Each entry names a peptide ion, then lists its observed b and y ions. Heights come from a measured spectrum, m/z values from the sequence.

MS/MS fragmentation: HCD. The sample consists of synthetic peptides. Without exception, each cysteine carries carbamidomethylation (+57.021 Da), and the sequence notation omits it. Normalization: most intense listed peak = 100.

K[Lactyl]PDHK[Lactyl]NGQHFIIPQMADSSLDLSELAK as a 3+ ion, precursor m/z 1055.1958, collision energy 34
147.113 <13> (y1)
218.150 <7> (y2)
298.176 <6> (b2)
461.225 <8> (b7²⁺)
547.309 <6> (y5)
593.784 <100> (b9²⁺)
660.393 <12> (y6)
667.318 <95> (b10²⁺)
723.860 <59> (b11²⁺)
750.378 <10> (b5)
775.420 <6> (y7)
780.402 <20> (b12²⁺)
802.895 <11> (y15²⁺)
864.421 <7> (b6)
975.536 <8> (y9)
1049.501 <46> (b8)
1051.510 <7> (b17²⁺)
1062.568 <10> (y10)
1177.595 <8> (y11)
1186.560 <9> (b9)
1248.632 <20> (y12)
1333.628 <12> (b10)
1379.672 <17> (y13)
1446.712 <15> (b11)
1559.797 <16> (b12)
1604.784 <55> (y15)

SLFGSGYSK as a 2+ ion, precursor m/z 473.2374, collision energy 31
147.113 <21> (y1)
201.123 <60> (b2)
234.145 <17> (y2)
348.192 <4> (b3)
373.179 <7> (y7²⁺)
397.208 <7> (y3)
405.213 <2> (b4)
454.230 <8> (y4)
541.262 <10> (y5)
549.267 <1> (b6)
598.283 <46> (y6)
745.352 <100> (y7)
799.362 <1> (b8)
858.436 <2> (y8)

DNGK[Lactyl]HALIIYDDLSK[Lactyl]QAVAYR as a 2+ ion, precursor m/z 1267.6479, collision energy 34
175.119 <18> (y1)
230.077 <6> (b2)
287.099 <9> (b3)
338.182 <13> (y2)
409.219 <21> (y3)
487.215 <21> (b4)
508.288 <8> (y4)
579.325 <15> (y5)
624.274 <56> (b5)
695.311 <100> (b6)
707.383 <10> (y6)
808.395 <83> (b7)
907.500 <8> (y7)
921.479 <48> (b8)
994.532 <15> (y8)
1024.544 <6> (y17²⁺)
1034.563 <17> (b9)
1107.616 <41> (y9)
1197.626 <3> (b10)
1210.134 <1> (y20²⁺)
1222.643 <42> (y10)
1312.653 <3> (b11)
1337.670 <30> (y11)
1427.680 <3> (b12)
1500.733 <68> (y12)
1540.764 <2> (b13)
1613.817 <78> (y13)
1726.901 <45> (y14)
1839.985 <32> (y15)
1911.022 <27> (y16)

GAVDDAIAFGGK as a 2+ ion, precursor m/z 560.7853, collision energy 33
129.066 <29> (b2)
147.113 <100> (y1)
204.134 <25> (y2)
228.134 <19> (b3)
261.156 <42> (y3)
408.224 <65> (y4)
479.261 <50> (y5)
592.345 <38> (y6)
663.382 <19> (y7)
778.409 <47> (y8)
893.436 <87> (y9)
992.505 <13> (y10)

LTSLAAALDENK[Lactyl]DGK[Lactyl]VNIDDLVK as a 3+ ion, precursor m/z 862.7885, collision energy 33
147.113 <61> (y1)
215.139 <38> (b2)
246.181 <30> (y2)
359.265 <16> (y3)
474.292 <23> (y4)
486.292 <14> (b5)
589.319 <50> (y5)
628.366 <18> (b7)
702.403 <16> (y6)
816.446 <100> (y7)
915.515 <96> (y8)
1099.563 <18> (b11)
1115.631 <14> (y9)
1172.652 <50> (y10)
1287.679 <65> (y11)

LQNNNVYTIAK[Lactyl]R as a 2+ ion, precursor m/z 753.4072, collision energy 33
175.119 <16> (y1)
242.150 <26> (b2)
356.193 <4> (b3)
375.235 <8> (y2)
446.272 <31> (y3)
470.236 <2> (b4)
559.356 <16> (y4)
584.279 <3> (b5)
660.404 <41> (y5)
683.347 <3> (b6)
823.467 <100> (y6)
922.536 <25> (y7)
1036.579 <23> (y8)
1150.621 <22> (y9)
1264.664 <70> (y10)

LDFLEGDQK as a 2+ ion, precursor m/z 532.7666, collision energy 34
147.113 <17> (y1)
229.118 <68> (b2)
275.171 <48> (y2)
345.177 <3> (y6²⁺)
376.187 <33> (b3)
390.198 <12> (y3)
447.220 <68> (y4)
576.262 <100> (y5)
689.346 <66> (y6)
836.415 <75> (y7)
951.442 <61> (y8)

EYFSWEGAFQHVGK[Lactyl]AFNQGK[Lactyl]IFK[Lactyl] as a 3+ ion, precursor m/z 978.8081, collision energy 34
110.071 <2> (y1²⁺)
219.134 <78> (y1)
293.113 <16> (b2)
366.202 <100> (y2)
440.182 <3> (b3)
479.286 <9> (y3)
527.214 <2> (b4)
905.415 <3> (b15²⁺)
1128.511 <1> (b19²⁺)
1358.645 <3> (b22²⁺)
1382.580 <2> (b11)
1481.648 <2> (b12)
1538.670 <2> (b13)
1738.786 <2> (b14)
1809.823 <2> (b15)